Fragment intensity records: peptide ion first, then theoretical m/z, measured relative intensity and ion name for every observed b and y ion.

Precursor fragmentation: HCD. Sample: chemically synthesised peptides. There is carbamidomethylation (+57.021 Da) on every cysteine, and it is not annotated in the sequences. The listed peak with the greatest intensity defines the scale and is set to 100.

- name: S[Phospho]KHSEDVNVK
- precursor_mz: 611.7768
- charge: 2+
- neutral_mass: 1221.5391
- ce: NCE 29
Mass,Intensity,ion
147.1128,17,y(1)
246.1812,6,y(2)
296.1006,3,b(2)
360.2242,4,y(3)
433.1595,2,b(3)
459.2926,13,y(4)
464.2302,40,y(8)^2
528.2776,9,y(9)^2
574.3195,3,y(5)
703.3621,5,y(6)
764.2610,2,b(6)
790.3941,35,y(7)
927.4531,100,y(8)

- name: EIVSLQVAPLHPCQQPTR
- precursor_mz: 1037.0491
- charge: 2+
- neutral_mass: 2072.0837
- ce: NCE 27
Mass,Intensity,ion
175.1190,5,y(1)
243.1339,10,b(2)
342.2024,8,b(3)
373.2194,7,y(3)
429.2344,9,b(4)
501.2780,4,y(4)
542.3184,5,b(5)
617.3115,10,y(10)^2
652.8300,8,y(11)^2
670.3770,15,b(6)
702.3643,6,y(12)^2
766.3936,8,y(13)^2
769.4454,14,b(7)
822.9355,10,y(14)^2
840.4825,18,b(8)
866.4516,18,y(15)^2
886.4200,67,y(7)
915.9858,13,y(16)^2
1023.4789,22,y(8)
1187.6783,26,b(11)
1233.6157,100,y(10)
1304.6528,59,y(11)
1403.7212,23,y(12)
1531.7798,16,y(13)
1644.8639,3,y(14)
1700.8789,4,b(15)
1731.8959,4,y(15)

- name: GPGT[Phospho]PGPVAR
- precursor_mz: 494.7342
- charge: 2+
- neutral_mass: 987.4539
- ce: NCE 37
Mass,Intensity,ion
155.0815,20,b(2)
175.1190,13,y(1)
212.1030,8,b(3)
246.1561,5,y(2)
298.6794,11,y(6)^2
345.2245,2,y(3)
442.2773,18,y(4)
499.2987,23,y(5)
596.3515,100,y(6)
834.3870,1,y(8)

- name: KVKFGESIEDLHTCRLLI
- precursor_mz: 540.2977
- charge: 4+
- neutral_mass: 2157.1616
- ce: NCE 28
Mass,Intensity,ion
132.1019,23,y(1)
228.1707,9,b(2)
388.2284,3,y(6)^2
388.7187,3,b(7)^2
445.2607,3,b(8)^2
456.7578,23,y(7)^2
461.5869,3,y(11)^3
461.9138,6,b(12)^3
513.2999,100,y(8)^2
567.2955,57,b(10)^2
570.8134,11,y(9)^2
623.8375,3,b(11)^2
635.3347,46,y(10)^2
638.6683,6,b(16)^3
644.3400,17,y(16)^3
674.4018,9,y(5)
677.3629,29,y(17)^3
689.3981,6,b(6)
691.8766,14,y(11)^2
692.3670,9,b(12)^2
735.3927,29,y(12)^2
775.4495,34,y(6)
828.4247,6,y(14)^2
901.9589,9,y(15)^2
912.5084,6,y(7)

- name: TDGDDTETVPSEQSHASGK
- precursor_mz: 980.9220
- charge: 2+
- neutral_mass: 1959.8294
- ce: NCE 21
Mass,Intensity,ion
204.1343,1,y(2)
291.1663,4,y(3)
362.2034,1,y(4)
504.1573,4,b(5)
586.2944,2,y(6)
605.2050,3,b(6)
714.3529,3,y(7)
729.3470,3,y(14)^2
734.2475,6,b(7)
786.8605,4,y(15)^2
835.2952,5,b(8)
843.3955,1,y(8)
872.8846,14,y(17)^2
930.3981,2,y(18)^2
934.3636,30,b(9)
1027.4803,100,y(10)
1126.5487,8,y(11)
1227.5964,7,y(12)
1356.6390,3,y(13)
1457.6866,3,y(14)

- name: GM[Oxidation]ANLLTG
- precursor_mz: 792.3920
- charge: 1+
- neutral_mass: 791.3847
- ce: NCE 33
Mass,Intensity,ion
177.0870,6,y(2)
205.0641,63,b(2)
276.1013,33,b(3)
290.1711,5,y(3)
390.1442,51,b(4)
503.2282,100,b(5)
616.3123,25,b(6)
717.3600,8,b(7)

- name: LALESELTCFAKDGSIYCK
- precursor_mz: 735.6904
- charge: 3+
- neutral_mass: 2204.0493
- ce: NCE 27
Mass,Intensity,ion
147.1128,4,y(1)
185.1284,48,b(2)
298.2125,14,b(3)
307.1435,14,y(2)
427.2551,6,b(4)
470.2068,12,y(3)
514.2871,1,b(5)
521.2553,1,y(9)^2
583.2908,3,y(4)
594.7896,2,y(10)^2
643.3297,2,b(6)
670.3229,2,y(5)
674.8049,8,y(11)^2
725.3287,23,y(12)^2
727.3444,11,y(6)
781.8707,21,y(13)^2
842.3713,10,y(7)
846.3920,17,y(14)^2
889.9080,100,y(15)^2
954.4293,71,y(16)^2
970.4662,8,y(8)
1010.9714,68,y(17)^2
1041.5034,6,y(9)
1046.4899,29,y(18)^2
1188.5718,6,y(10)
1348.6024,5,y(11)
1449.6501,6,y(12)

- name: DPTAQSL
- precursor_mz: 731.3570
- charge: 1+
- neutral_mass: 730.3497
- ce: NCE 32
Mass,Intensity,ion
132.1019,24,y(1)
213.0870,32,b(2)
219.1339,12,y(2)
314.1347,100,b(3)
347.1925,28,y(3)
385.1718,71,b(4)
418.2296,7,y(4)
513.2303,68,b(5)
600.2624,31,b(6)
616.3301,8,y(6)

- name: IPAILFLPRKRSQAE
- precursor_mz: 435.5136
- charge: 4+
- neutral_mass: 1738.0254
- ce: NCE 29
Mass,Intensity,ion
148.0604,10,y(1)
211.1441,12,b(2)
240.1329,2,y(6)^3
282.1812,31,b(3)
395.2653,16,b(4)
486.2727,39,y(8)^2
542.6544,78,y(14)^3
542.8147,23,y(9)^2
616.3489,59,y(10)^2
672.8909,100,y(11)^2
729.4330,91,y(12)^2
764.9515,79,y(13)^2

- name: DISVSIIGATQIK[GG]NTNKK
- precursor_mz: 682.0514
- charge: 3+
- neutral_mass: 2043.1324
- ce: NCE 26
Mass,Intensity,ion
147.1128,6,y(1)
229.1183,26,b(2)
316.1503,11,b(3)
389.2507,2,y(3)
415.2187,3,b(4)
502.2508,4,b(5)
594.8384,4,y(9)^2
604.3413,3,y(5)
615.3348,3,b(6)
630.3569,5,y(10)^2
658.8677,27,y(11)^2
715.4097,35,y(12)^2
771.9517,15,y(13)^2
815.4678,95,y(14)^2
846.4792,5,y(6)
865.0020,25,y(15)^2
908.5180,100,y(16)^2
1188.6696,4,y(9)
1316.7280,6,y(11)
1429.8121,3,y(12)